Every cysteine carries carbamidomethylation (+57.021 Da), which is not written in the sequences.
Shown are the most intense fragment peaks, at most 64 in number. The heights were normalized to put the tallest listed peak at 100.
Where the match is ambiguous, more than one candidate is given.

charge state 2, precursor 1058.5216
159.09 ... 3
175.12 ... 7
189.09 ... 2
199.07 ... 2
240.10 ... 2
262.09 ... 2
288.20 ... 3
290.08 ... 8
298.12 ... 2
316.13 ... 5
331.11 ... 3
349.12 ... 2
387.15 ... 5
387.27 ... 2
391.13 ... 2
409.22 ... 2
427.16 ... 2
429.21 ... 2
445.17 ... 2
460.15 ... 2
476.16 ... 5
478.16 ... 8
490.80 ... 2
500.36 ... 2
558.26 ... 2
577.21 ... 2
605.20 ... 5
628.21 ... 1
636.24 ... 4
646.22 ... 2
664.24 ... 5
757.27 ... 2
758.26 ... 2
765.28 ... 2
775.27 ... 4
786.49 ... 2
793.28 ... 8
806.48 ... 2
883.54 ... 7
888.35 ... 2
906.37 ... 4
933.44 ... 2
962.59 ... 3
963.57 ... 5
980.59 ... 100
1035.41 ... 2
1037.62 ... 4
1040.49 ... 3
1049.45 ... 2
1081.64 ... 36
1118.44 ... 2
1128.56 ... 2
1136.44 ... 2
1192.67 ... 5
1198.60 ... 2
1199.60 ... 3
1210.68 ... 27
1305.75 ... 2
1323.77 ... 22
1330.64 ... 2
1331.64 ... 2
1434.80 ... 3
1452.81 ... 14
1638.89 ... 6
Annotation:
y1 +R 175.12
y2 +L 288.20
y3 +V 387.27
y4 +L 500.36
y7 +GTQ 786.49
y8 +P 883.54
y9 +P 980.59
y9^2 490.80
y10 +T 1081.64
y11 +E 1210.68
y12 +L 1323.77
y13 +E 1452.81
y14 +W 1638.89
b2 +ST 189.09
b3 +C 349.12
b4 +E 478.16
b5 +W 664.24
b6 +E 793.28
b7 +L 906.37
b8 +E 1035.41
y9-H2O 962.59
y9-NH3 963.57
y11-H2O 1192.67
y12-H2O 1305.75
y13-H2O 1434.80
b3-H2O 331.11
b4-H2O 460.15
b5-H2O 646.22
b6-H2O 775.27
b7-H2O 888.35
b9-H2O 1118.44
a5 636.24
a6 765.28
internal TC 262.09
internal CE 290.08
internal EW-H2O 298.12
internal EW 316.13
internal TCE 391.13
internal EWE-H2O 427.16
internal WEL 429.21
internal EWE 445.17
internal CEW 476.16
internal EWEL 558.26
internal TCEW 577.21
internal CEWE 605.20
Imm-W 159.09
Match: STCEWELETPPGTQLVLR 99%
Modifications: only the fixed ones
Bonds covered: 14 of 17

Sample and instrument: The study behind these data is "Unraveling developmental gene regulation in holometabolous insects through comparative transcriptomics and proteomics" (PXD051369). Sample origin: Bombyx mori. The sample: material: whole animal; time: pupa, day 3 post-pupation; stage: pupa. Protein digestion was performed with trypsin. The fragmentation method was HCD, and the measurements were made on Orbitrap Exploris 480.